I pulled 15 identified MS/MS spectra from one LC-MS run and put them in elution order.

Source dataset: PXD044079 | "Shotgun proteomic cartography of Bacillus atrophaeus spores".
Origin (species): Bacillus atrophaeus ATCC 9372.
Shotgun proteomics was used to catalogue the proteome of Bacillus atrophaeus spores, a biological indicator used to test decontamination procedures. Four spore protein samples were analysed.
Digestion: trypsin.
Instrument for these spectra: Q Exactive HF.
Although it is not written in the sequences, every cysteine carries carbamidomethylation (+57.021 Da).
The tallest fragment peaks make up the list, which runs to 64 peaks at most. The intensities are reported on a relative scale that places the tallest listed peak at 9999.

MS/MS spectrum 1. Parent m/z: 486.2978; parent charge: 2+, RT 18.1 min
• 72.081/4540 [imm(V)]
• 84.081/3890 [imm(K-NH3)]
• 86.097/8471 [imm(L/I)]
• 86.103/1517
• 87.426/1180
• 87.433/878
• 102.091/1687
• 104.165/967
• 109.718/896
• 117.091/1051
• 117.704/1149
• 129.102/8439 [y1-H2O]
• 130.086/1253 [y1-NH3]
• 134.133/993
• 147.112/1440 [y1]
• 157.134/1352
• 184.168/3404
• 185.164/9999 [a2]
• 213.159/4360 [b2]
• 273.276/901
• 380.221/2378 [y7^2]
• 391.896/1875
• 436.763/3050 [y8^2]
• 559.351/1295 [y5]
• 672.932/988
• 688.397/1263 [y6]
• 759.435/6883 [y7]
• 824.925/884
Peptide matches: {"VLAEKVNAK": "99%"}
PTMs: none; Backbone bonds with an ion: 5 of 8; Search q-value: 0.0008; Measured neutral mass: 970.581 Da

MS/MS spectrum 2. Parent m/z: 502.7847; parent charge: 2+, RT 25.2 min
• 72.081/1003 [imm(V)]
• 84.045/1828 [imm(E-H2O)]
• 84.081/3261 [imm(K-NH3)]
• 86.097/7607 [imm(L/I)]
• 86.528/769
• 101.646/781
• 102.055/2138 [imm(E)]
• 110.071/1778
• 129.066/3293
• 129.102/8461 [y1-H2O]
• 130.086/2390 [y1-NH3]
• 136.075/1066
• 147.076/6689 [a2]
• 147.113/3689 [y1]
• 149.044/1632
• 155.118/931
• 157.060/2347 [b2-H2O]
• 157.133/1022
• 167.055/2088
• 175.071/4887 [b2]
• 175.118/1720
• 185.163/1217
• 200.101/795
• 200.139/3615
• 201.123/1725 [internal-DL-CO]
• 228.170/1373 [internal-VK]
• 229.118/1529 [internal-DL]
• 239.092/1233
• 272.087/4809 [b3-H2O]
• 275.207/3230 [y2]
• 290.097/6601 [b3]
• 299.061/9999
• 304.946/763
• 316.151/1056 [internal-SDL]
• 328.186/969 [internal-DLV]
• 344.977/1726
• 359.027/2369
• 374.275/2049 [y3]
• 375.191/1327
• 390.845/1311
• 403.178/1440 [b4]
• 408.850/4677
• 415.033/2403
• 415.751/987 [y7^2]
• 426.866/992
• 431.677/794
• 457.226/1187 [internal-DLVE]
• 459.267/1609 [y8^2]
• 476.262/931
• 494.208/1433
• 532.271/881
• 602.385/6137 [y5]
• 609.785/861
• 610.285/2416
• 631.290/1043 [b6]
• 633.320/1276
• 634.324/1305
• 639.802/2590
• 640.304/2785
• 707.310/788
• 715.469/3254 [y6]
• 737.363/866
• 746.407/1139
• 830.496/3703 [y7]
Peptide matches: {"SSDLVEVKK": "99%"}
PTMs: none; Backbone bonds with an ion: 7 of 8; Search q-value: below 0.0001; Measured neutral mass: 1003.555 Da

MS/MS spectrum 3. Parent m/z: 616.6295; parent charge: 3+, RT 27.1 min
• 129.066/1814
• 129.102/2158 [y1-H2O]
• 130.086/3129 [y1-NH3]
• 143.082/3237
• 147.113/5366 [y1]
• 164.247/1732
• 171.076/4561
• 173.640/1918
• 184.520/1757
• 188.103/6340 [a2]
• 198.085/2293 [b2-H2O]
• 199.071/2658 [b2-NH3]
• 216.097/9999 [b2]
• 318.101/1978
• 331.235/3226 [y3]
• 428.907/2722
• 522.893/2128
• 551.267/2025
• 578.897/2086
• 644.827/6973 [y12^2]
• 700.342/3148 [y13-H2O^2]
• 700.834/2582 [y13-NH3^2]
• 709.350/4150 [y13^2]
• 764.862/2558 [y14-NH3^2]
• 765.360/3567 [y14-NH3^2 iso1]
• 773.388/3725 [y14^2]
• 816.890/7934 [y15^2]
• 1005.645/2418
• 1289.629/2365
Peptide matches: {"NTSQETADNTSRPDIAK": "90%"}
PTMs: none; Backbone bonds with an ion: 6 of 16; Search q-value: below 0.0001; Measured neutral mass: 1846.867 Da

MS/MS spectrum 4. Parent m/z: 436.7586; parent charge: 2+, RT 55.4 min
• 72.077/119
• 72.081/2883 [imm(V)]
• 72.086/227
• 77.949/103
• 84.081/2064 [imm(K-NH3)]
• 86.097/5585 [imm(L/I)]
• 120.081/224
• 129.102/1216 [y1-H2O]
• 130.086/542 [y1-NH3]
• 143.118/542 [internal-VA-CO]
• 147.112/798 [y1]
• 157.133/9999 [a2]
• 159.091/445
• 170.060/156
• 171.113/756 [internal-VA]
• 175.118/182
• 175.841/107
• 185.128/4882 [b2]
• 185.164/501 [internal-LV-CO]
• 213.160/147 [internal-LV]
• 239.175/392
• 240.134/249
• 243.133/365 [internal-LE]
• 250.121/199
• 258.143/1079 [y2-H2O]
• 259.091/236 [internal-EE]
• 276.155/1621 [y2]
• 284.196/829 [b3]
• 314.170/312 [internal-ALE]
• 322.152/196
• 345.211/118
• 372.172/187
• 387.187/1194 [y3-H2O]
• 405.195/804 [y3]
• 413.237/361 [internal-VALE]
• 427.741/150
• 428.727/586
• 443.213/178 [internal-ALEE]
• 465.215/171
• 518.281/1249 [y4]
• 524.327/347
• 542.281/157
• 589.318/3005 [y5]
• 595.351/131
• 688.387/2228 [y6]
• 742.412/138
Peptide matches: {"ALVALEEK": "99%"}
PTMs: none; Backbone bonds with an ion: 6 of 7; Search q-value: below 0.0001; Measured neutral mass: 871.503 Da

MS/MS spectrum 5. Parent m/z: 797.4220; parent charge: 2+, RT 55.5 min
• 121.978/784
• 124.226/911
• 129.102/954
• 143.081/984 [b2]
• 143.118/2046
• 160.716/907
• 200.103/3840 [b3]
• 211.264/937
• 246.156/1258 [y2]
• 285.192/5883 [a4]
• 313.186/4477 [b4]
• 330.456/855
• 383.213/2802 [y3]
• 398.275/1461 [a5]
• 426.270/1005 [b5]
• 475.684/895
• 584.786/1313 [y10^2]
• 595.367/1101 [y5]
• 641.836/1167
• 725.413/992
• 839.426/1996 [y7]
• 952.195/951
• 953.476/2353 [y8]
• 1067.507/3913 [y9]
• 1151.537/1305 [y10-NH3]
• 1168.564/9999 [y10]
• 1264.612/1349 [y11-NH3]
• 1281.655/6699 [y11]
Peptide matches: {"AAGIITNNDEVIHAR": "99%"}
PTMs: none; Backbone bonds with an ion: 10 of 14; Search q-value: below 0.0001; Measured neutral mass: 1592.829 Da

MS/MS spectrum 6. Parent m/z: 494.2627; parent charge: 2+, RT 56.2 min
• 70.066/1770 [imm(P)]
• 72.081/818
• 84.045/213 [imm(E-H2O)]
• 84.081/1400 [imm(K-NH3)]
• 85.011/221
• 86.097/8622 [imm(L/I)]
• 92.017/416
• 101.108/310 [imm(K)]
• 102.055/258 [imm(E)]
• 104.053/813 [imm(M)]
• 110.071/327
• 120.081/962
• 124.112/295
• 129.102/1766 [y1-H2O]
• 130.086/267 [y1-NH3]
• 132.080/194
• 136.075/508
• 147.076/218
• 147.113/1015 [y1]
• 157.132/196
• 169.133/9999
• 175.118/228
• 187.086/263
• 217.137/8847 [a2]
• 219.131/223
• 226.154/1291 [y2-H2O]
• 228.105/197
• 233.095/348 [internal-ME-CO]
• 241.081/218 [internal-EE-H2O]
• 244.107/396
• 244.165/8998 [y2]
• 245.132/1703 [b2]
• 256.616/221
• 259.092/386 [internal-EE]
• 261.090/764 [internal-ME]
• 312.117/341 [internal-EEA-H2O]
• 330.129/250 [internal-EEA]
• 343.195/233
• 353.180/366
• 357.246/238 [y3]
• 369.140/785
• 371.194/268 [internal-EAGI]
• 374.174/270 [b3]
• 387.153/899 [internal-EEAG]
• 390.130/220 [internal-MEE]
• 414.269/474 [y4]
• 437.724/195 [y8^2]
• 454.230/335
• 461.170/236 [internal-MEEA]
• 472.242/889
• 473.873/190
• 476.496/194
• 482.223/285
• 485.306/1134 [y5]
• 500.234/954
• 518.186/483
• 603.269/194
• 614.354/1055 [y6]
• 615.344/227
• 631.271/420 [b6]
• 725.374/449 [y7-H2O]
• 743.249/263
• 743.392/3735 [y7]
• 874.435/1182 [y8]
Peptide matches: {"LMEEAGIPK": "99%"}
PTMs: none; Backbone bonds with an ion: 8 of 8; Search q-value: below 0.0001; Measured neutral mass: 986.511 Da

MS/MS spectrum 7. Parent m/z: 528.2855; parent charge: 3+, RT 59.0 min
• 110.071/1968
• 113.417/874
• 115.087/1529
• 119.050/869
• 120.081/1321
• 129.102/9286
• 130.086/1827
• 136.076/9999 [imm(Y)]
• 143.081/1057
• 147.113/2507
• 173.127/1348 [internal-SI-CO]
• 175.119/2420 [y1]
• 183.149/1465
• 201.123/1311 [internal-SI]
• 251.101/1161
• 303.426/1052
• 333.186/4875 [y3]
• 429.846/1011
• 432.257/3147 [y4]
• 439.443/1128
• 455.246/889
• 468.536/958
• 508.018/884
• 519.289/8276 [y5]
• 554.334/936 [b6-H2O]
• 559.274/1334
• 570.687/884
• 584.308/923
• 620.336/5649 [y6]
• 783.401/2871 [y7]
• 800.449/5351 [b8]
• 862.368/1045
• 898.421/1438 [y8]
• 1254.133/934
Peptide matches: {"KLVGSSIDYTSVGTR": "99%"}
PTMs: none; Backbone bonds with an ion: 7 of 14; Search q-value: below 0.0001; Measured neutral mass: 1581.835 Da

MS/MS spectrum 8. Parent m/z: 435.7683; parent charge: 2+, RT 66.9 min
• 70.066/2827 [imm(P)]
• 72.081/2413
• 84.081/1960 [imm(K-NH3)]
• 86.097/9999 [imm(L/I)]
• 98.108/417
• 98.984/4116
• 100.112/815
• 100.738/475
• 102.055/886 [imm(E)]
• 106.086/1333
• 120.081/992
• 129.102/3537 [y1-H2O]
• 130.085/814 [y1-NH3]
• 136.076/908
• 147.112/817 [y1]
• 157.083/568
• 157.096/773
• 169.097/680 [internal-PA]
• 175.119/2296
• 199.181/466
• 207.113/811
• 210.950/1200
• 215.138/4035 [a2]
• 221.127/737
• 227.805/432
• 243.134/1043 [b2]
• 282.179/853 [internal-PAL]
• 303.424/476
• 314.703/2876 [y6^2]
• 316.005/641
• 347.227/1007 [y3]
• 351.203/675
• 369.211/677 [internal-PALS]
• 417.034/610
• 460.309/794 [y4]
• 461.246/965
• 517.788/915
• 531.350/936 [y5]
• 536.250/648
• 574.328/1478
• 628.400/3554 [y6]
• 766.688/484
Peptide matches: {"LEPALSLK": "99%"}
PTMs: none; Backbone bonds with an ion: 5 of 7; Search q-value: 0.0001; Measured neutral mass: 869.522 Da

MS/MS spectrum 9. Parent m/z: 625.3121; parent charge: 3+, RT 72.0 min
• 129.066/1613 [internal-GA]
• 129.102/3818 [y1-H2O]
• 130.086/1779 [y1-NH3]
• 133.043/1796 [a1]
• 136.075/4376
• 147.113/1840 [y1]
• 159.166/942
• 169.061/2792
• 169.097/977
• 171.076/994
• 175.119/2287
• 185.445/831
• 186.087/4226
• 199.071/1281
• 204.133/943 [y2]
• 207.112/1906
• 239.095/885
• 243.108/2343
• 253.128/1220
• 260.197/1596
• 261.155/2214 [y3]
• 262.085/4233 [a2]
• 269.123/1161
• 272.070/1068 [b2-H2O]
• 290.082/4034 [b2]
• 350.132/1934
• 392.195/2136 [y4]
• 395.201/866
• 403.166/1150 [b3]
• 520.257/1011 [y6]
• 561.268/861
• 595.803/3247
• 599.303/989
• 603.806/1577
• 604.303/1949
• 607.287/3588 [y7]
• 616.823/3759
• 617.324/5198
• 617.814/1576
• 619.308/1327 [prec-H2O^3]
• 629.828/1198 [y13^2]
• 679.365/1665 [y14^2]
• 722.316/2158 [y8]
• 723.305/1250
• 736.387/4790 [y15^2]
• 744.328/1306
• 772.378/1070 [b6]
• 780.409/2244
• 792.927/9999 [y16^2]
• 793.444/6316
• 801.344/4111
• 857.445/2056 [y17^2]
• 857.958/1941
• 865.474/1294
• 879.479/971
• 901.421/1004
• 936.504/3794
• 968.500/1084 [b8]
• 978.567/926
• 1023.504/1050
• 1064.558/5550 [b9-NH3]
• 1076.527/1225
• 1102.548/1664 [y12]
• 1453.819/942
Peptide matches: {"CELNVRPVIADSGAMGGK": "99%"}
PTMs: only the fixed ones; Backbone bonds with an ion: 14 of 17; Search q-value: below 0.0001; Measured neutral mass: 1872.914 Da

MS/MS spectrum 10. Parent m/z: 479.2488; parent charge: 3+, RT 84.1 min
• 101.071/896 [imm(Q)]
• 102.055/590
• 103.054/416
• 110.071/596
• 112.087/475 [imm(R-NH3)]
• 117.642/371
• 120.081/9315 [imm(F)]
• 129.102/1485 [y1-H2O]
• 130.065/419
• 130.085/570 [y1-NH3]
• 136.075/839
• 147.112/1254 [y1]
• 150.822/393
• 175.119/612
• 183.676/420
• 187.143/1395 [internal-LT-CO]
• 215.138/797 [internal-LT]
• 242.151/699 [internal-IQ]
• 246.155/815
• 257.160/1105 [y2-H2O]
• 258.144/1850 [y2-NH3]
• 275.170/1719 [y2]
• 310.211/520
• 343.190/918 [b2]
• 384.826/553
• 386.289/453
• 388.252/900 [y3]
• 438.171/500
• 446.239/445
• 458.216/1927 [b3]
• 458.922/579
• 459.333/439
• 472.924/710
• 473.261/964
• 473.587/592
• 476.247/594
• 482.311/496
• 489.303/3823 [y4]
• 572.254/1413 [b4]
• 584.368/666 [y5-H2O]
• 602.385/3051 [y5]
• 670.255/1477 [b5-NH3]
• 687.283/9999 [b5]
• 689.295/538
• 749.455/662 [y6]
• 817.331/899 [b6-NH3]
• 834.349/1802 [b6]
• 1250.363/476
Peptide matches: {"RWDNDFLTIQK": "99%"}
PTMs: none; Backbone bonds with an ion: 9 of 10; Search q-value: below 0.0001; Measured neutral mass: 1434.725 Da

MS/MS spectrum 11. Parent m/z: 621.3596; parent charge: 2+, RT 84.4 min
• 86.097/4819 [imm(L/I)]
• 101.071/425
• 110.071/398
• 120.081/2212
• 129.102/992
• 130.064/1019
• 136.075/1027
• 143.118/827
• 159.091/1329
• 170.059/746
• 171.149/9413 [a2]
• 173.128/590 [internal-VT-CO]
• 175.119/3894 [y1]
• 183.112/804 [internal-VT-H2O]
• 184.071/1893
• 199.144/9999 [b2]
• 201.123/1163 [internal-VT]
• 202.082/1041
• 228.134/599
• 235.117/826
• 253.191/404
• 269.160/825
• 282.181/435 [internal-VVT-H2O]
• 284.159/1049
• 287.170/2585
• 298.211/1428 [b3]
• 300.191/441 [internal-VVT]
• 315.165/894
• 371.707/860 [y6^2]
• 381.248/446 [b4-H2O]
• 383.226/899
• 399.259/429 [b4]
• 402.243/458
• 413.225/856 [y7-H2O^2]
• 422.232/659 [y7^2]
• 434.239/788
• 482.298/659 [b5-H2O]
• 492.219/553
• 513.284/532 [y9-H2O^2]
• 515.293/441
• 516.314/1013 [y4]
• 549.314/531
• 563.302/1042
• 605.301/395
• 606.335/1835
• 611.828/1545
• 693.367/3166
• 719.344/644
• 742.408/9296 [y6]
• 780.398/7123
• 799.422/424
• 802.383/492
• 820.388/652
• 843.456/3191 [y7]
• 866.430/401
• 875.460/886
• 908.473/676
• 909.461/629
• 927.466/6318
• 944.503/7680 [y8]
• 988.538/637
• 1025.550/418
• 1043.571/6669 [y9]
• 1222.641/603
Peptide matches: {"VVVTTPELLDR": "99%"}
PTMs: none; Backbone bonds with an ion: 6 of 10; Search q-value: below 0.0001; Measured neutral mass: 1240.705 Da

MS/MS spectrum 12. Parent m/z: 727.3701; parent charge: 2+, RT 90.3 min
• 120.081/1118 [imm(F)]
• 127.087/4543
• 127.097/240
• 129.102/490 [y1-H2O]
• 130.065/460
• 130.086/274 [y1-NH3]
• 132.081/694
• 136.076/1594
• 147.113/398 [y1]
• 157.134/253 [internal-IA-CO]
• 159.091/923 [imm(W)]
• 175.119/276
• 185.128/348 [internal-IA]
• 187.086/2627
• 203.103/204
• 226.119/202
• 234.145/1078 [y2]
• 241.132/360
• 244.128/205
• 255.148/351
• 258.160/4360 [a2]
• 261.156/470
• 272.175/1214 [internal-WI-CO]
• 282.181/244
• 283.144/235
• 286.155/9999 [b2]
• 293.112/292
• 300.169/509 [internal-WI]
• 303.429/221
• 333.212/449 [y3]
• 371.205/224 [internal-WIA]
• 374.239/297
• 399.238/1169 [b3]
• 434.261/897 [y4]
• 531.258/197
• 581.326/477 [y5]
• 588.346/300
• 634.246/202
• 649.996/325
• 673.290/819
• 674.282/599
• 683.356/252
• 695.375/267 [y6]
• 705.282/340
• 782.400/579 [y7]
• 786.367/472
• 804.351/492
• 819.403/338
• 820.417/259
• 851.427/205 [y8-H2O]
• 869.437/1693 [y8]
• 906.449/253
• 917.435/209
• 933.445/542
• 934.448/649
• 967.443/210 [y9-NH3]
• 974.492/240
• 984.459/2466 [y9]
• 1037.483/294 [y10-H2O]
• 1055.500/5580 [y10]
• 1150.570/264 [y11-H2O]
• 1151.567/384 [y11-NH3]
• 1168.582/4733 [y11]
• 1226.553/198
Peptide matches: {"VWIADSSNFTVSK": "99%"}
PTMs: none; Backbone bonds with an ion: 11 of 12; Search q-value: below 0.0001; Measured neutral mass: 1452.726 Da

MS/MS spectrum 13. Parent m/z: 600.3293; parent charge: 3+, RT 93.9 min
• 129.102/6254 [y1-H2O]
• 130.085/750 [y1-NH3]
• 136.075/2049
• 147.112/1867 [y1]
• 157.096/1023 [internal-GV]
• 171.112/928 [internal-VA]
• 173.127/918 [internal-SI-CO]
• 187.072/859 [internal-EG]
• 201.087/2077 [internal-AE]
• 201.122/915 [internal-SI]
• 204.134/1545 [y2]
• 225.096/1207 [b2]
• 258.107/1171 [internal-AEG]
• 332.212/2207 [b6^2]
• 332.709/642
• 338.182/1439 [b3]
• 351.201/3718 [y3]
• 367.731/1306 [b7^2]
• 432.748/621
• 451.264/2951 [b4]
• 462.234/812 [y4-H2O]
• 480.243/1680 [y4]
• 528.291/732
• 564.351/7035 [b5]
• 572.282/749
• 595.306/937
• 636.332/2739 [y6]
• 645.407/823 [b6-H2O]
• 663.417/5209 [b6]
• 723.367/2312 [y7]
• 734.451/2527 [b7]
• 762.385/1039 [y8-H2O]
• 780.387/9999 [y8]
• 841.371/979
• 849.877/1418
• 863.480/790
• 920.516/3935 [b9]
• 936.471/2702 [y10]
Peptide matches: {"HSIIIVAEGVGSGVEFGK": "99%"}
PTMs: none; Backbone bonds with an ion: 15 of 17; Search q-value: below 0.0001; Measured neutral mass: 1797.966 Da

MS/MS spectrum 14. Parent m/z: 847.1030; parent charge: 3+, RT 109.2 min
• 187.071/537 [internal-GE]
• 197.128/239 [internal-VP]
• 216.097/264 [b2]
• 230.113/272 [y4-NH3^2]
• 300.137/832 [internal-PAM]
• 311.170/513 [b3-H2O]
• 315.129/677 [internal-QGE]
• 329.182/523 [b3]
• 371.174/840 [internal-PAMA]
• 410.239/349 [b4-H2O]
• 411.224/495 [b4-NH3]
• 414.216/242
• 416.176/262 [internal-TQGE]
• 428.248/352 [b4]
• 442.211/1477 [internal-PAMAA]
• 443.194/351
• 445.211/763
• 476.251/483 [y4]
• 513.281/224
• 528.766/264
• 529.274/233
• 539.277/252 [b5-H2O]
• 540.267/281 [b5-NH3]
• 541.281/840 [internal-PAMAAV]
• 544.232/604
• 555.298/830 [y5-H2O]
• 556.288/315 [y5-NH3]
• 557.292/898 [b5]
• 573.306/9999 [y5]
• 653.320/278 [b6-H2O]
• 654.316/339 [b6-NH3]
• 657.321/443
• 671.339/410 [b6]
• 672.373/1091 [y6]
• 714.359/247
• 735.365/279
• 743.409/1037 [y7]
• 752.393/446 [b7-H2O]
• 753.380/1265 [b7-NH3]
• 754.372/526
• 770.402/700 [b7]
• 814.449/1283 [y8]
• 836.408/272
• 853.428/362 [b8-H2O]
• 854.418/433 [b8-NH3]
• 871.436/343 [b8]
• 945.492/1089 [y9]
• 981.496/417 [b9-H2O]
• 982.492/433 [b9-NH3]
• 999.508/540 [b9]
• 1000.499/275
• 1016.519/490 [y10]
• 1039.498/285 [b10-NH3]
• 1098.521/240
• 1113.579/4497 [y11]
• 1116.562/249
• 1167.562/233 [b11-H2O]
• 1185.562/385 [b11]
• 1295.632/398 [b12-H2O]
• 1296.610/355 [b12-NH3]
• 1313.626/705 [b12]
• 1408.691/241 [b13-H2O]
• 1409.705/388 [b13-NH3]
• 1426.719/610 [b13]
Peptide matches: {"QSIVENVTQGEQIPAMAAVPPTMK": "99%"}
PTMs: none; Backbone bonds with an ion: 18 of 23; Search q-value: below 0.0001; Measured neutral mass: 2538.287 Da

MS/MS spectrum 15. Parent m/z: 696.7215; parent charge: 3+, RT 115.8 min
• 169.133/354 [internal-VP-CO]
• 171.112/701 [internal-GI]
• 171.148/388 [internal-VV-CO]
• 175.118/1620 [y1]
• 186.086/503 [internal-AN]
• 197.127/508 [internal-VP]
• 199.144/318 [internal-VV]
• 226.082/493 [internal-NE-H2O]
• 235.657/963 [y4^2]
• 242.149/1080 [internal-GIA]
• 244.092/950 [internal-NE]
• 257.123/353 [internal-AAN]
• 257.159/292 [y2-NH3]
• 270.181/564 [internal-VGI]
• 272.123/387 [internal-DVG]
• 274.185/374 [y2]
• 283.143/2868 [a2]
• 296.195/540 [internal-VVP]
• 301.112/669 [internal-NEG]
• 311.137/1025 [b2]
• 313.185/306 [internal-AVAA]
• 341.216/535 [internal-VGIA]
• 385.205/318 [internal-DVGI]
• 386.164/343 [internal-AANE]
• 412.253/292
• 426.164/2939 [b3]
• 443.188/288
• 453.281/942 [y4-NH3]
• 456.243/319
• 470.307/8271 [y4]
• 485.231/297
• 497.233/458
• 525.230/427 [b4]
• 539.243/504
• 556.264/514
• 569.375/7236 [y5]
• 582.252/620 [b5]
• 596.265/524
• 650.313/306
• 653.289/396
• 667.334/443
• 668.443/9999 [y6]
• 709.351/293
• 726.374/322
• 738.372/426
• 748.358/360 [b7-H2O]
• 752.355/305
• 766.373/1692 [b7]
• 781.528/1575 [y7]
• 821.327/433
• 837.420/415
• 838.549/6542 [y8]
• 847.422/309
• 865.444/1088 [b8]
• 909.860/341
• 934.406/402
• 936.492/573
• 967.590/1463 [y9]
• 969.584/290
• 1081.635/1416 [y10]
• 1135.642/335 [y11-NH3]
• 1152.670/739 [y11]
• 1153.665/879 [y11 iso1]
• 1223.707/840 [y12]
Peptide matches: {"FYDVGIAVAANEGLVVPVVR": "99%"}
PTMs: none; Backbone bonds with an ion: 16 of 19; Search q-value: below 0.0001; Measured neutral mass: 2087.143 Da